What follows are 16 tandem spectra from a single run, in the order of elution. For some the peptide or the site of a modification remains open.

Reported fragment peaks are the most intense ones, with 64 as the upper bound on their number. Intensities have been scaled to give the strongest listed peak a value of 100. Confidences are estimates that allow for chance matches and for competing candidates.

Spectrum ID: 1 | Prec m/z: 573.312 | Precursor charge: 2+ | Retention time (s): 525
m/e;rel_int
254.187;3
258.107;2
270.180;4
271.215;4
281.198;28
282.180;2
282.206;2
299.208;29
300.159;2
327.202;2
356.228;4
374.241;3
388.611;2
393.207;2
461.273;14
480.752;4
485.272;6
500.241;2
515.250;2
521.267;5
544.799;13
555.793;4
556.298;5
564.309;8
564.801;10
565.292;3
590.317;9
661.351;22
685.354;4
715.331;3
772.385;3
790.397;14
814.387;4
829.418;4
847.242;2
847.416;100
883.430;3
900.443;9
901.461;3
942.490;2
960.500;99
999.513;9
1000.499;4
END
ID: GKLGEAESQVK (prob. 99%)
Theoretical neutral mass: 1144.6088 Da; Bonds covered: 10 of 10; Order taken from the database: none
Annotated peaks: 258.107 = GEA internal | 271.215 = a3 | 281.198 = b3-H2O | 282.180 = b3-NH3 | 299.208 = b3 | 356.228 = b4 | 374.241 = y3 | 461.273 = y4 | 480.752 = y9 2+ | 485.272 = b5 | 544.799 = y10 2+ | 564.309 = parent-H2O 2+ | 564.801 = parent-NH3 2+ | 590.317 = y5 | 661.351 = y6 | 685.354 = b7 | 772.385 = b8 | 790.397 = y7 | 847.416 = y8 | 900.443 = b9 | 942.490 = y9-H2O | 960.500 = y9 | 999.513 = b10

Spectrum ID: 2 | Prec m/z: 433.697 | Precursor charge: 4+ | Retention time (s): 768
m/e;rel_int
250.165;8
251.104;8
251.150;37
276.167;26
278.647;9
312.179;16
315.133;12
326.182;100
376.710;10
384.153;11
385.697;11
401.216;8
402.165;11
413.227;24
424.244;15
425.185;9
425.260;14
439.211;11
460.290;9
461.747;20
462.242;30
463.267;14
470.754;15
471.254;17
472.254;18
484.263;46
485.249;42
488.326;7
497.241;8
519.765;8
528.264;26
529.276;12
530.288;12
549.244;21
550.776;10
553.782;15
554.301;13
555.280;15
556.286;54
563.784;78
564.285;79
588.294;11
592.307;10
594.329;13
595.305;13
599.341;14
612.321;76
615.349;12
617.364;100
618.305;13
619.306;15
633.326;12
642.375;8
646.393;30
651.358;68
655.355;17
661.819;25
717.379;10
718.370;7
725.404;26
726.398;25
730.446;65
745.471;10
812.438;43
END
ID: YDMSEYSEKHTVSR (prob. 90%)
Theoretical neutral mass: 1730.7570 Da; Bonds covered: 4 of 13; Order taken from the database: Y1-M3, S7-R14
Annotated peaks: 251.104 = a2 | 472.254 = y8 2+ | 553.782 = y9 2+ | 618.305 = y10 2+ | 661.819 = y11 2+
Another precursor seems to contribute: GLADQSIQATHR, charge 3, m/z 432.89; its peaks: 312.179 = y2 | 413.227 = y3 | 484.263 = y4 | 612.321 = y5 | 725.404 = y6 | 812.438 = y7

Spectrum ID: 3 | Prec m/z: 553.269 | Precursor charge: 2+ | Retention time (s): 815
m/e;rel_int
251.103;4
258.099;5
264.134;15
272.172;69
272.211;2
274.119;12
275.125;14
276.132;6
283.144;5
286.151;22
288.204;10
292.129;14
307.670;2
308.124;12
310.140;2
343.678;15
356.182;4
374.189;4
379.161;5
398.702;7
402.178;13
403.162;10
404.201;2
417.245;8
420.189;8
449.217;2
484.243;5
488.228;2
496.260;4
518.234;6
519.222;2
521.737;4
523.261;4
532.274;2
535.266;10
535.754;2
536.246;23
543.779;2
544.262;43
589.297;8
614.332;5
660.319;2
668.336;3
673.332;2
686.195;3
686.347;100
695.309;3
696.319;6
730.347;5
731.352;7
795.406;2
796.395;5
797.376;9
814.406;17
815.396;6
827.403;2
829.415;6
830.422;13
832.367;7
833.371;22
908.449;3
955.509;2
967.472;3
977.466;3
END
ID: QYQPGDEIR (prob. 99%)
Theoretical neutral mass: 1104.5200 Da; Bonds covered: 7 of 8; Order taken from the database: I8-R9
Annotated peaks: 264.134 = a2 | 274.119 = b2-H2O | 288.204 = y2 | 292.129 = b2 | 343.678 = y6 2+ | 398.702 = y7-H2O 2+ | 402.178 = b3-H2O | 403.162 = b3-NH3 | 417.245 = y3 | 420.189 = b3 | 532.274 = y4 | 544.262 = parent-H2O 2+ | 589.297 = y5 | 668.336 = y6-H2O | 686.347 = y6 | 796.395 = y7-H2O | 797.376 = y7-NH3 | 814.406 = y7 | 977.466 = y8

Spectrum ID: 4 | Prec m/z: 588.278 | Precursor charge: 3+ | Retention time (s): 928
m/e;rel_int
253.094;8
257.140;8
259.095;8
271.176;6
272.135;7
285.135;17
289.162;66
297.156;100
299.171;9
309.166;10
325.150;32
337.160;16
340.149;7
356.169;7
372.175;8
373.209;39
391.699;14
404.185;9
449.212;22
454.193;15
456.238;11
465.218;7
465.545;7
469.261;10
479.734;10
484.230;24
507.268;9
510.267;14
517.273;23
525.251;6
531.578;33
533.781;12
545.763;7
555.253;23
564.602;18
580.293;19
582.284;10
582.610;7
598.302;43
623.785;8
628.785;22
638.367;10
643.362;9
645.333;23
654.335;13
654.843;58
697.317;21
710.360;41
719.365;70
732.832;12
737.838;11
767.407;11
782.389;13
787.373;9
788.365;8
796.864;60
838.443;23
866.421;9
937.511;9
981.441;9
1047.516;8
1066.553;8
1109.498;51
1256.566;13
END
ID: AVGAAHFPDDHQLDNR (prob. 99%)
Theoretical neutral mass: 1761.8183 Da; Bonds covered: 12 of 15; Order taken from the database: G3-A4, P8-D9, N15-R16
Annotated peaks: 271.176 = a4 | 272.135 = y2-NH3 | 289.162 = y2 | 299.171 = b4 | 337.160 = GAAH internal | 356.169 = AHF internal | 391.699 = y6 2+ | 404.185 = y3 | 449.212 = y7 2+ | 507.268 = b6 | 517.273 = y4 | 531.578 = y14 3+ | 555.253 = y9 2+ | 564.602 = y15 3+ | 582.610 = parent-NH3 3+ | 623.785 = b12 2+ | 628.785 = y10 2+ | 645.333 = y5 | 654.335 = b7 | 697.317 = y11 2+ | 732.832 = y12 2+ | 737.838 = b14 2+ | 782.389 = y6 | 796.864 = y14 2+ | 866.421 = b9 | 981.441 = b10 | 1109.498 = y9 | 1256.566 = y10

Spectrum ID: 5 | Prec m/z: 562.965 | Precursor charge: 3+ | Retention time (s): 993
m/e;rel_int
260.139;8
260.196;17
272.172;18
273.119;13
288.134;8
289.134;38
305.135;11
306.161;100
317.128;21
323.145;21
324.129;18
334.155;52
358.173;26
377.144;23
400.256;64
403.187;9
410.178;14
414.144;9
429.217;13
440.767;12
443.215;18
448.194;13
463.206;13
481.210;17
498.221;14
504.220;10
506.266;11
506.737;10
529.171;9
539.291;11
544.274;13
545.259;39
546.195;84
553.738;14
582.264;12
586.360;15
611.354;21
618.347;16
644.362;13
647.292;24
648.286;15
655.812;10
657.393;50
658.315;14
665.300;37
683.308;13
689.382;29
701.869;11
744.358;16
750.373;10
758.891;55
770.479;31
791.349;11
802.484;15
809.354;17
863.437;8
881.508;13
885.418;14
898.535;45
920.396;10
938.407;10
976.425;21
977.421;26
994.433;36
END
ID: AVNDKYGHLAGDSVLK (prob. 90%)
Theoretical neutral mass: 1685.8737 Da; Bonds covered: 7 of 15; Order taken from the database: A1-V2, K5-H8, G11-V14, L15-K16
Annotated peaks: 260.196 = y2 | 443.215 = b8 2+ | 506.266 = y14 3+ | 618.347 = y6 | 644.362 = y12 2+ | 655.812 = b13-H2O 2+ | 689.382 = y7 | 701.869 = y13 2+ | 750.373 = y14-NH3 2+ | 758.891 = y14 2+ | 885.418 = b8

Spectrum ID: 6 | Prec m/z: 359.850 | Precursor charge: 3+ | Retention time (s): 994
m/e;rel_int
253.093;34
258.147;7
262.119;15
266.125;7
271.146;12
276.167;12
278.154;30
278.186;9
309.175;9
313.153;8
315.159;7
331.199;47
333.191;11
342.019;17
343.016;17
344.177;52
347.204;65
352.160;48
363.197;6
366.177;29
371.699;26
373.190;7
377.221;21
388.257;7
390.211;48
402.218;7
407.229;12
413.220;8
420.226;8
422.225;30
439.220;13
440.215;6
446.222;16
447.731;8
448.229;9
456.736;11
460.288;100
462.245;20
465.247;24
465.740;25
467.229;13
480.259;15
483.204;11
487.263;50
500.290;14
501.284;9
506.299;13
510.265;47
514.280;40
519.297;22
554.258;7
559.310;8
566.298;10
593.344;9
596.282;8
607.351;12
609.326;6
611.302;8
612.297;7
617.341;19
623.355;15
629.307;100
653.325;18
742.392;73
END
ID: FSTIDHVMK (prob. 99%)
Theoretical neutral mass: 1076.5325 Da; Bonds covered: 7 of 8; Order taken from the database: M8-K9
Annotated peaks: 278.154 = y2 | 315.159 = y5 2+ | 352.160 = DHV internal | 366.177 = IDH internal | 371.699 = y6 2+ | 377.221 = y3 | 413.220 = y7-H2O 2+ | 422.225 = y7 2+ | 456.736 = y8-H2O 2+ | 465.247 = IDHV internal | 465.740 = y8 2+ | 467.229 = TIDH internal | 483.204 = DHVM internal | 514.280 = y4 | 611.302 = y5-H2O | 629.307 = y5 | 742.392 = y6
Another precursor seems to contribute: KFGSVLDPSK, charge 3, m/z 359.87; its peaks: 331.199 = y3 | 333.191 = b3 | 420.226 = b4 | 446.222 = y4 | 519.297 = b5 | 559.310 = y5

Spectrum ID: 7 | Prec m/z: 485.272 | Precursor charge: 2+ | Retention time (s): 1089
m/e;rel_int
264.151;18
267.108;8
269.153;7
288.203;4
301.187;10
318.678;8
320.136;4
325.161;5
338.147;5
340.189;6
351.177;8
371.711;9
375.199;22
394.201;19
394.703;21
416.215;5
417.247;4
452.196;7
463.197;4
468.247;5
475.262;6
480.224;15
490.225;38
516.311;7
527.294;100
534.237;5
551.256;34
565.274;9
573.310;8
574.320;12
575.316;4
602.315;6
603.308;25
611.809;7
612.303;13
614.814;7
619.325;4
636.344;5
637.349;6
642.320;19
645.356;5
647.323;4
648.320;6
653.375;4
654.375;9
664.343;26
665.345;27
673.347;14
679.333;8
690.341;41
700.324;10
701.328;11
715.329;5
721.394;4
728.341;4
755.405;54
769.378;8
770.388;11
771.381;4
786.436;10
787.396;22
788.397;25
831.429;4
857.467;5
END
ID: TILDPASPR (prob. 90%)
Theoretical neutral mass: 968.5291 Da; Bonds covered: 3 of 8; Order taken from the database: T1-I2, P5-R9
Annotated peaks: 264.151 = y5 2+ | 527.294 = y5 | 642.320 = y6 | 755.405 = y7
Another precursor seems to contribute: VNHEALPSLDEAR, charge 3, m/z 484.25; its peaks: 351.177 = b3 | 375.199 = y3 | 480.224 = b4 | 490.225 = y4 | 551.256 = b5 | 603.308 = y5 | 664.343 = b6 | 690.341 = y6 | 787.396 = y7

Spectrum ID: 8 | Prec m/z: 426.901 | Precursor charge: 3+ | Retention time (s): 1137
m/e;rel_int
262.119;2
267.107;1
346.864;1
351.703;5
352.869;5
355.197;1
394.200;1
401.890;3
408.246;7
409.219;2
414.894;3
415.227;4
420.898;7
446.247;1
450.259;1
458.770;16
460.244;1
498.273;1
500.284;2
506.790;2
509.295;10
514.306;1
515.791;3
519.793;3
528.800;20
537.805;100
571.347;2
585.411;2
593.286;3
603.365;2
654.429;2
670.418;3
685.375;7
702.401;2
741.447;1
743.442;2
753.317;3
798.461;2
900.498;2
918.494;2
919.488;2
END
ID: GFGTTLGNSLRR (prob. 90%)
Theoretical neutral mass: 1277.6840 Da; Bonds covered: 5 of 11; Order taken from the database: G1-F2, G7-R12
Annotated peaks: 262.119 = b3 | 351.703 = y6 2+ | 408.246 = y7 2+ | 420.898 = parent-H2O 3+ | 450.259 = y8-NH3 2+ | 458.770 = y8 2+ | 500.284 = y9-H2O 2+ | 509.295 = y9 2+ | 514.306 = y4-NH3 | 528.800 = y10-H2O 2+ | 537.805 = y10 2+ | 685.375 = y6-NH3 | 702.401 = y6 | 798.461 = y7-NH3

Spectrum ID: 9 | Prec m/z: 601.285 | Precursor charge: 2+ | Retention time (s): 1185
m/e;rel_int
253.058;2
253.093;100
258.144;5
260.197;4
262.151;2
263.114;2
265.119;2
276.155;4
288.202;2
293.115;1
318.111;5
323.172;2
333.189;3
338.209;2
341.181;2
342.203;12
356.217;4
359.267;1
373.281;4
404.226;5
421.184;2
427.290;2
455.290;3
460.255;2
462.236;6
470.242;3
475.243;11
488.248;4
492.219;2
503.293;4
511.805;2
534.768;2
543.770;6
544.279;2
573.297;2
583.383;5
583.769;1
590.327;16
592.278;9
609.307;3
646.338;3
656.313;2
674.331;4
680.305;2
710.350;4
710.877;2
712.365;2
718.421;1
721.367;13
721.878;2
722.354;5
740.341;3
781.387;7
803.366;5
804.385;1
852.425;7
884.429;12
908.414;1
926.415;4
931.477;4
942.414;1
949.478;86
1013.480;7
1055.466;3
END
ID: DHPAATFWEK (prob. 99%)
Theoretical neutral mass: 1200.5564 Da; Bonds covered: 9 of 9; Order taken from the database: none
Annotated peaks: 253.093 = b2 | 258.144 = y2-H2O | 276.155 = y2 | 341.181 = PAAT internal | 421.184 = b4 | 462.236 = y3 | 475.243 = y8 2+ | 488.248 = PAATF internal | 492.219 = b5 | 534.768 = y9-H2O 2+ | 543.770 = y9 2+ | 592.278 = parent-H2O 2+ | 609.307 = y4 | 674.331 = PAATFW internal | 710.350 = y5 | 740.341 = b7 | 781.387 = y6 | 852.425 = y7 | 908.414 = b8-H2O | 926.415 = b8 | 931.477 = y8-H2O | 949.478 = y8 | 1055.466 = b9

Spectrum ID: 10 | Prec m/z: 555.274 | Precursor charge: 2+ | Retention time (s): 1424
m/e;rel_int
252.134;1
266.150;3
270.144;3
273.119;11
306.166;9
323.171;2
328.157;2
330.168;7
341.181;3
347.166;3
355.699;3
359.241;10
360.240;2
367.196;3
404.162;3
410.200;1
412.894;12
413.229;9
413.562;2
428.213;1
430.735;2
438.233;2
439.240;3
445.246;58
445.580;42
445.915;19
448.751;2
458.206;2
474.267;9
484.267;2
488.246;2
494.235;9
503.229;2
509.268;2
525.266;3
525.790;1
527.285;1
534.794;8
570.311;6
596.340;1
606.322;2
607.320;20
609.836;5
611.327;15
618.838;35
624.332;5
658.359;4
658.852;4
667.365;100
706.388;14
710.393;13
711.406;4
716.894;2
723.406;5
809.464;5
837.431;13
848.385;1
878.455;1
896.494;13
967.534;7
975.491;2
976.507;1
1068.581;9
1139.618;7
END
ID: SGQMVLFDGR (prob. 90%)
Theoretical neutral mass: 1108.5335 Da; Bonds covered: 5 of 9; Order taken from the database: S1-Q3, D8-R10
Annotated peaks: 273.119 = b3 | 347.166 = y3 | 404.162 = b4 | 494.235 = y4 | 503.229 = b5 | 607.320 = y5 | 706.388 = y6 | 837.431 = y7
Another precursor seems to contribute: TEVPPATASVVHDLAR, charge 3, m/z 554.96; its peaks: 330.168 = b3 | 359.241 = y3 | 474.267 = y4 | 611.327 = y5 | 710.393 = y6 | 809.464 = y7 | 896.494 = y8 | 967.534 = y9 | 1068.581 = y10 | 1139.618 = y11

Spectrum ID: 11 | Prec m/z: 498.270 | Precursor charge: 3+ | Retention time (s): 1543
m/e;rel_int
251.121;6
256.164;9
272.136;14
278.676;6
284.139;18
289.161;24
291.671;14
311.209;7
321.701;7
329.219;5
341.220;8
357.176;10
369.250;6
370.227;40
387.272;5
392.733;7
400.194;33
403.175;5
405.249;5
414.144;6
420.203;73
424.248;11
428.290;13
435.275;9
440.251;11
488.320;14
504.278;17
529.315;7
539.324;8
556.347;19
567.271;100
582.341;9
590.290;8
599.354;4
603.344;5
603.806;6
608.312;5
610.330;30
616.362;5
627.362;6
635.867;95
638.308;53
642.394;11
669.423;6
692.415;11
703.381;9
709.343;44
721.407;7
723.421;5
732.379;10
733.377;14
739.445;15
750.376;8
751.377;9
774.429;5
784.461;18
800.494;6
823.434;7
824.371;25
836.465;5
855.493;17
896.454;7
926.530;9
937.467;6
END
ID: SKLVQLDAAFMNR (prob. 99%)
Theoretical neutral mass: 1491.7868 Da; Bonds covered: 10 of 12; Order taken from the database: K2-L3, N12-R13
Annotated peaks: 272.136 = y2-NH3 | 278.676 = b5 2+ | 284.139 = y4 2+ | 289.161 = y2 | 311.209 = b3-H2O | 329.219 = b3 | 341.220 = LVQ internal | 357.176 = QLD internal | 392.733 = b7 2+ | 403.175 = y3-NH3 | 420.203 = y3 | 428.290 = b4 | 539.324 = b5-NH3 | 556.347 = b5 | 567.271 = y4 | 638.308 = y5 | 669.423 = b6 | 703.381 = y12 2+ | 709.343 = y6 | 784.461 = b7 | 824.371 = y7 | 855.493 = b8 | 926.530 = b9 | 937.467 = y8

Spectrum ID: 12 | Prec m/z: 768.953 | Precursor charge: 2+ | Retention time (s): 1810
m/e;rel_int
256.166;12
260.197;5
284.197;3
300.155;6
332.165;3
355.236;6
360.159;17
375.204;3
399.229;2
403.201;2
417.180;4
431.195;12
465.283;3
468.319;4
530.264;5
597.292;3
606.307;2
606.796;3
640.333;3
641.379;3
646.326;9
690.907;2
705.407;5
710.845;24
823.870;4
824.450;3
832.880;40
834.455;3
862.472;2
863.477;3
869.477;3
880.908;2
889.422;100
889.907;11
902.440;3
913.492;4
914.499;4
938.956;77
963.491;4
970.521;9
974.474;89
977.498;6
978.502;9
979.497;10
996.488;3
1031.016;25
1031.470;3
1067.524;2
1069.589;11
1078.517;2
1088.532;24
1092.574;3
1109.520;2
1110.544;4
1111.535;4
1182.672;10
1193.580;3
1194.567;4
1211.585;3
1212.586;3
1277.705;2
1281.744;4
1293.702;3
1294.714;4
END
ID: GVVVLVTTHLEELK (prob. 90%)
Theoretical neutral mass: 1535.8923 Da; Bonds covered: 7 of 13; Order taken from the database: G1-V2, T8-E12, L13-K14
Annotated peaks: 256.166 = b3 | 260.197 = y2 | 355.236 = b4 | 468.319 = b5 | 641.379 = y11 2+ | 690.907 = y12 2+ | 869.477 = y7 | 970.521 = y8 | 1069.589 = y9 | 1182.672 = y10 | 1277.705 = b12 | 1281.744 = y11
Another precursor seems to contribute: MDIAVIEDEGRDEEGNLVFR, charge 3, m/z 769.70; its peaks: 360.159 = b3 | 431.195 = b4 | 530.264 = b5 | 705.407 = y6 | 963.491 = y8 | 1078.517 = y9

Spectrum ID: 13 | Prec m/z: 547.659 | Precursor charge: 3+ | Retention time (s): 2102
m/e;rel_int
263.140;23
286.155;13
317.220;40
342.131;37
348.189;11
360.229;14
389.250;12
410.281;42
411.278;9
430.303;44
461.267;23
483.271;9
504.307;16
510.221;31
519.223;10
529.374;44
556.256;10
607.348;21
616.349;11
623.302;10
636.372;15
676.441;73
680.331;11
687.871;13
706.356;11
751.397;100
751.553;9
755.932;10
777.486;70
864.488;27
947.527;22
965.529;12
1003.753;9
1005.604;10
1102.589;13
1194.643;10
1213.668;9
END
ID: KLPAPEDLTFVLIGK (prob. 99%)
Theoretical neutral mass: 1639.9549 Da; Bonds covered: 8 of 14; Order taken from the database: K1-A4, P5-E6, I13-K15
Annotated peaks: 317.220 = y3 | 342.131 = PED internal | 360.229 = FVL internal | 389.250 = y7 2+ | 410.281 = b4 | 430.303 = y4 | 483.271 = b9 2+ | 510.221 = PAPED internal | 529.374 = y5 | 607.348 = y11-H2O 2+ | 616.349 = y11 2+ | 623.302 = PAPEDL internal | 636.372 = b6 | 676.441 = y6 | 751.397 = b7 | 777.486 = y7 | 864.488 = b8 | 947.527 = b9-H2O | 965.529 = b9 | 1005.604 = y9 | 1194.643 = b11-NH3 | 1213.668 = y11-H2O

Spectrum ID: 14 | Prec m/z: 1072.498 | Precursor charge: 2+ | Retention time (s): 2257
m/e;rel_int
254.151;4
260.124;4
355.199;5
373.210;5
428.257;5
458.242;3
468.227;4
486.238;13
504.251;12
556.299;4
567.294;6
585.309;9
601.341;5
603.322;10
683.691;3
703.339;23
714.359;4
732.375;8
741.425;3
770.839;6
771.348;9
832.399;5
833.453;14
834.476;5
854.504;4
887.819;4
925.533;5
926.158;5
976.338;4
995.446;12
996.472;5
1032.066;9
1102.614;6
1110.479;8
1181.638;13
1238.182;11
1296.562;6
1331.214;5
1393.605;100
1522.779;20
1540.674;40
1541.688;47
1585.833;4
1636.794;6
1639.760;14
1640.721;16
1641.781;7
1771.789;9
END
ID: EC(cam)AFNPYC(cam)GVLPVLDYAR (prob. 60%)
Annotated peaks: 833.453 = y7 | 1102.614 = y10 | 1522.779 = y13 | 1636.794 = y14

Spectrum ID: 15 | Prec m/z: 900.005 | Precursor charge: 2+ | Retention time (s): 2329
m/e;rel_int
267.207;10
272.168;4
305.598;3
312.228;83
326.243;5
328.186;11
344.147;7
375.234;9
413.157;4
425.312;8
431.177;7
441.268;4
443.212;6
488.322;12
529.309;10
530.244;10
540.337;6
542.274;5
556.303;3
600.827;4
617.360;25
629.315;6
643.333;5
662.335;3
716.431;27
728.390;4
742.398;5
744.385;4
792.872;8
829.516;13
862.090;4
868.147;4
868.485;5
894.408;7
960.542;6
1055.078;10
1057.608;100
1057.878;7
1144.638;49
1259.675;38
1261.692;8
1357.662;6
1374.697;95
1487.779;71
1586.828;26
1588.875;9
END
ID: VLVIDDSPMLVELTVR (prob. 99%)
Theoretical neutral mass: 1797.9910 Da; Bonds covered: 12 of 15; Order taken from the database: V1-L2, T14-R16
Annotated peaks: 312.228 = b3 | 326.243 = LVI internal | 328.186 = VID internal | 344.147 = IDD internal | 375.234 = y3 | 425.312 = b4 | 431.177 = IDDS internal | 441.268 = LVID internal | 443.212 = VIDD internal | 488.322 = y4 | 529.309 = y9 2+ | 540.337 = b5 | 617.360 = y5 | 716.431 = y6 | 742.398 = b7 | 744.385 = y13 2+ | 829.516 = y7 | 960.542 = y8 | 1057.608 = y9 | 1144.638 = y10 | 1259.675 = y11 | 1357.662 = y12-NH3 | 1374.697 = y12 | 1487.779 = y13 | 1586.828 = y14

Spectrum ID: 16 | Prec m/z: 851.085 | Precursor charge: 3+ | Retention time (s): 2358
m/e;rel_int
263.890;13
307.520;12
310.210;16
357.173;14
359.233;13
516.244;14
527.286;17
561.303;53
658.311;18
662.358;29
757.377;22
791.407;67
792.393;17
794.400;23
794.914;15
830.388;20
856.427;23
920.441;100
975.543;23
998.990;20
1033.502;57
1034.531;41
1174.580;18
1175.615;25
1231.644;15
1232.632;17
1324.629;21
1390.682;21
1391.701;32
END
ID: GLVEQMVNDQLGSFLEETPM(ox)VAK (prob. 90%)
Theoretical neutral mass: 2550.2346 Da; Bonds covered: 8 of 22; Order taken from the database: G1-Q5, N8-L11, G12-L15, P19-K23
Annotated peaks: 357.173 = VEQ internal | 527.286 = b5 | 561.303 = y5 | 658.311 = b6 | 662.358 = y6 | 757.377 = b7 | 791.407 = y7 | 920.441 = y8 | 1324.629 = y12

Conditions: Source species: Myxococcus xanthus DK 1622. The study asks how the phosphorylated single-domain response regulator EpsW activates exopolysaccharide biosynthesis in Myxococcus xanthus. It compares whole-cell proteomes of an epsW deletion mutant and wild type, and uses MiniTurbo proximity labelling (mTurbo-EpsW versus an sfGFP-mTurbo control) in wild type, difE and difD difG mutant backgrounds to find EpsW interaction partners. Sample conditions: strain: DK1622 background; material: cells. Proteins were proteolysed with trypsin. The measurements used Orbitrap Exploris 480 as the mass spectrometer and HCD for fragmentation.